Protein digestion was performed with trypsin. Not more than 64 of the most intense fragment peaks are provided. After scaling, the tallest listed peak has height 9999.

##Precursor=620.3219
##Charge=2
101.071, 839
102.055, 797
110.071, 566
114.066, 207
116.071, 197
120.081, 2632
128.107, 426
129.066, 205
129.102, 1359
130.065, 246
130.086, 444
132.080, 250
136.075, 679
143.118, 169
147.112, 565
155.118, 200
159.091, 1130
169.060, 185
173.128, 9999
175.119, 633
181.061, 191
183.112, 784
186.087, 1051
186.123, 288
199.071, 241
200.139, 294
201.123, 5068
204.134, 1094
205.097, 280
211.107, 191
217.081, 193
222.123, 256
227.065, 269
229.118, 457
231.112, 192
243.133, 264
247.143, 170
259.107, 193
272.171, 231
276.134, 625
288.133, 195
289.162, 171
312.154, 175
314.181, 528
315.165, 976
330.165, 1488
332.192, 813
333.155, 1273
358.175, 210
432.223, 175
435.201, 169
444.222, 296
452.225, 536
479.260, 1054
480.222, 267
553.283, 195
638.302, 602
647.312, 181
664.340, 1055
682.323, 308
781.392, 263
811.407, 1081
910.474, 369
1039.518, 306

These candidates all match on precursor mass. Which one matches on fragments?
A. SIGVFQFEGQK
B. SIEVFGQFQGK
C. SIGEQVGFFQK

Option B, SIEVFGQFQGK.

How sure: firm
Ions assigned:
| m/z | ion |
|---|---|
| 101.071 | immonium Q |
| 102.055 | immonium E |
| 120.081 | immonium F |
| 129.102 | y1-H2O |
| 130.086 | y1-NH3 |
| 147.112 | y1 |
| 173.128 | a2 |
| 183.112 | b2-H2O |
| 186.087 | GQ internal |
| 186.123 | y2-H2O |
| 201.123 | b2 |
| 204.134 | y2 |
| 205.097 | FG internal |
| 211.107 | EV-H2O internal |
| 229.118 | EV internal |
| 243.133 | IE internal |
| 247.143 | VF internal |
| 276.134 | QF internal |
| 312.154 | b3-H2O |
| 314.181 | y3-H2O |
| 315.165 | y3-NH3 |
| 330.165 | b3 |
| 332.192 | y3 |
| 333.155 | FGQ internal |
| 432.223 | VFGQ internal |
| 479.260 | y4 |
| 480.222 | FGQF internal |
| 647.312 | y6-NH3 |
| 664.340 | y6 |
| 811.407 | y7 |
| 910.474 | y8 |
| 1039.518 | y9 |